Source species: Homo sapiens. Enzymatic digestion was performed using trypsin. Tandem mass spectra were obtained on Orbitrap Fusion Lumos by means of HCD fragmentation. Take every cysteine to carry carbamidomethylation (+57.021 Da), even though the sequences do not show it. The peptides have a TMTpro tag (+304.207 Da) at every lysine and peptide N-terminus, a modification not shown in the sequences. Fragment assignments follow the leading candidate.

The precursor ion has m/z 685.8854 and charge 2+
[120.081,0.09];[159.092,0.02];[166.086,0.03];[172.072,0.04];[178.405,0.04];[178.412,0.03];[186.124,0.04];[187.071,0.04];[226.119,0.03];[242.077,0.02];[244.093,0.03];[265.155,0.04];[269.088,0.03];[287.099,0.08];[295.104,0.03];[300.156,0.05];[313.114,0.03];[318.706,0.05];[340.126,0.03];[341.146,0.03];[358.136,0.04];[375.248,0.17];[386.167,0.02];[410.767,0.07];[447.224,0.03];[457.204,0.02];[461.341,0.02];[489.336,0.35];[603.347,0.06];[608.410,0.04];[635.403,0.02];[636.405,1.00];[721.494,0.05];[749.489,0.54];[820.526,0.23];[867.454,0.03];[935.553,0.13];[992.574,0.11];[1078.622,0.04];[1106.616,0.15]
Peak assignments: 120.081 immonium F | 166.086 y1 | 172.072 internal GN | 187.071 internal AD | 244.093 internal ADG | 265.155 y2 | 287.099 internal DGN | 300.156 internal LAD | 358.136 internal ADGN | 386.167 internal DGNV | 447.224 internal FLAD | 461.341 a2 | 489.336 b2 | 608.410 a3 | 636.405 b3 | 721.494 a4 | 749.489 b4 | 820.526 b5 | 935.553 b6 | 992.574 b7 | 1078.622 a8 | 1106.616 b8
Best match: AIFLADGNVF
Probability: 99%
Mods: only the fixed ones
Formula: C59[13C]7H100N12[15N]2O17
Theoretical neutral mass: 1369.7566 Da
Backbone bonds with an ion: 8 of 9
Species: Homo sapiens
Neutral mass: 1369.756 Da
Specificity: one end was not made by the enzyme
Order taken from the database: A1-I2